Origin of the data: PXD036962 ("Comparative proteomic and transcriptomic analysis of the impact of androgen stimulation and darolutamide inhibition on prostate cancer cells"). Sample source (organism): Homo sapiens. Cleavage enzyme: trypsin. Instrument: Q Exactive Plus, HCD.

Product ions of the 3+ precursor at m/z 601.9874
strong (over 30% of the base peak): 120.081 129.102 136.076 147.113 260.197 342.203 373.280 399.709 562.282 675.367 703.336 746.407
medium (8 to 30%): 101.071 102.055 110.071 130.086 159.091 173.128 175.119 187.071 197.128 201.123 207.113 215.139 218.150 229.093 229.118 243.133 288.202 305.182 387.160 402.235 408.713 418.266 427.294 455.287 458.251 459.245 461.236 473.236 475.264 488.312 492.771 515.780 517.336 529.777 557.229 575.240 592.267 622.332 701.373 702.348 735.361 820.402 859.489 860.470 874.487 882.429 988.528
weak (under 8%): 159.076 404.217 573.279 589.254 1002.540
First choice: RDDSTKLELALTGGEAK
Match probability: 99%
PTMs: none
Theoretical neutral mass: 1802.9374 Da
Precursor error: +1.6 ppm
Matched intensity: 43%
Protein: A-kinase anchor protein 1, mitochondrial (AKAP1, Q92667)
Order not shown by the fragments: R1-D3, S4-T5, G14-E15
Marked peaks: 147.113 is y1+ | 218.150 is y2+ | 404.217 is y4+ | 461.236 is y5+ | 562.282 is y6+ | 675.367 is y7+ | 746.407 is y8+ | 859.489 is y9+ | 988.528 is y10+ | 387.160 is b3+ | 575.240 is b5+ | 703.336 is b6+ | 408.713 is b7++ | 473.236 is b8++ | 529.777 is b9++ | 129.102 is y1-H2O+ | 130.086 is y1-NH3+ | 201.123 is y2-NH3+ | 557.229 is b5-H2O+ | 399.709 is b7-H2O++ | 102.055 is immonium E
Likely interfering peptide: LSQDEIVLGTK/2 at m/z 601.83, with 305.182 is y3+ | 418.266 is y4+ | 517.336 is y5+ | 874.487 is y8+ | 1002.540 is y9+